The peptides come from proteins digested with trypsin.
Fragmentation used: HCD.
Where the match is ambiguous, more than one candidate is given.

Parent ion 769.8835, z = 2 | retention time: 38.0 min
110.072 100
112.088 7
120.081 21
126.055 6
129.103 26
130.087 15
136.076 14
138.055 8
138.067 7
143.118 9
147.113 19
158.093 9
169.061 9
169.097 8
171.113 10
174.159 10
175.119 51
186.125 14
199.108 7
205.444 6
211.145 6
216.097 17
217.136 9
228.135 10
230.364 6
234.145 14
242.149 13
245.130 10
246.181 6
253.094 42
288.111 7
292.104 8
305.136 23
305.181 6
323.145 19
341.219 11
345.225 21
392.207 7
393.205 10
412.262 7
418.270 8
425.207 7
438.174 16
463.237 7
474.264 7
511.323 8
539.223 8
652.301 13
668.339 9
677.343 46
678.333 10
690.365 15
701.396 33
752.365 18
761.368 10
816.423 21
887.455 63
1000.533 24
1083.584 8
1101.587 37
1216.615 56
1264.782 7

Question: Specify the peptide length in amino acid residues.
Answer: Residue count: 14.

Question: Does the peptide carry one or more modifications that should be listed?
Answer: No, none to report.

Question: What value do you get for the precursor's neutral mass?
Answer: 1537.752 Da; that is (m/z − 1.00728) times 2.

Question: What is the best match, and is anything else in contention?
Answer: GQHDTLADQVEGLR
Chance of being right: 99%

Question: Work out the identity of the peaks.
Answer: Imm-H (110.072) | y(8) (887.455) | y(11) (1216.615) | y(1) (175.119) | y(12)²⁺ (677.343) | int(HD) (253.094) | y(10) (1101.587) | y(6) (701.396) | y(9) (1000.533) | b(3)-H2O (305.136) | y(7) (816.423) | y(3) (345.225) | b(3) (323.145) | b(4) (438.174) | b(6) (652.301) | int(QV) (228.135) | prec-NH3²⁺ (761.368) | int(GL) (171.113) | int(GL-CO) (143.118) | y(12)-H2O²⁺ (668.339) | a(2) (158.093) | b(2)-NH3 (169.061) | b(5) (539.223) | y(10)-H2O (1083.584) | y(4) (474.264) | Imm-R-NH3 (112.088)

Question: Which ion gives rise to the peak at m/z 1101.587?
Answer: m/z 1101.587: y(10), the last 10 residues (TLADQVEGLR), charge 1+.

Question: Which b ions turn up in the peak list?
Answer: b3, b4, b5 and b6.

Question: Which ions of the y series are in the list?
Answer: y1, y3, y4, y6, y7, y8, y9, y10, y11 and y12.

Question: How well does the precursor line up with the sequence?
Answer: Against the calculated m/z of 769.8815, the error is +2.6 ppm.